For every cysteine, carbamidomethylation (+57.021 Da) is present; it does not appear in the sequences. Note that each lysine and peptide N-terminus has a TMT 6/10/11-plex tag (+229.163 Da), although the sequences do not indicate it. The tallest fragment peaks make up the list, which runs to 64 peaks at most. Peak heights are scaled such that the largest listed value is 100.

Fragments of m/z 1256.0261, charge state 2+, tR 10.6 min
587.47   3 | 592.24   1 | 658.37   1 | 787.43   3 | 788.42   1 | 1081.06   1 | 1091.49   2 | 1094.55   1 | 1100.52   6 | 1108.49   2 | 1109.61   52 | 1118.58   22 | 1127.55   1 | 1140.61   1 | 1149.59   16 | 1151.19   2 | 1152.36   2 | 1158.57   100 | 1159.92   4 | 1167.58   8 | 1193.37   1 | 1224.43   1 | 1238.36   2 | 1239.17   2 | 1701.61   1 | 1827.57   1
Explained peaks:
b1: 587.47
b3: 787.43
y7: 1108.49
b3 iso1: 788.42
y3: 592.24
b2: 658.37
Suggested sequence: KAES[+79.9663]S[+79.9663]S[+79.9663]DEEEESEK (more likely than not, 65%) / none of these (less likely, 35%)
Neutral mass: 2510.038 Da

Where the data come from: Biological source: Homo sapiens. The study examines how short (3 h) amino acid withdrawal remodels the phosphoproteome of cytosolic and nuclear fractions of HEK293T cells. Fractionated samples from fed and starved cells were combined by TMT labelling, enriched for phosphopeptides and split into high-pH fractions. Conditions of this sample: strain: HEK293T; material: cells; extract: phosphopeptide enrichment (Fe-NTA); fraction: 4. Digested with trypsin. The peptide ions were fragmented by CID; the mass spectrometer was Orbitrap Fusion Lumos. Fragments were measured at unit resolution, so match them within 0.5 m/z.